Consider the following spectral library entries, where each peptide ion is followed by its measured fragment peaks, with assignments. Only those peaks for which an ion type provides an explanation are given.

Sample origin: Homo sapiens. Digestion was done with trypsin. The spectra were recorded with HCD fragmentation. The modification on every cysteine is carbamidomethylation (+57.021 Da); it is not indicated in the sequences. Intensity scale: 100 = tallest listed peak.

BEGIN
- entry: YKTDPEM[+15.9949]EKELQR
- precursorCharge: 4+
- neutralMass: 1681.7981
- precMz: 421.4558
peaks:
102.054 = 23 imm E
136.075 = 100 imm Y
175.119 = 26 y1
254.624 = 19 b4^2
292.164 = 39 b2
303.179 = 23 y2
345.176 = 20 KTD internal
392.533 = 23 y9^3
416.265 = 22 y3
475.240 = 36 y7^2
508.240 = 52 b4
530.765 = 28 y8-H2O^2
545.299 = 35 y4
588.288 = 54 y9^2
656.382 = 15 y5-NH3
END
Assignment confidence: secure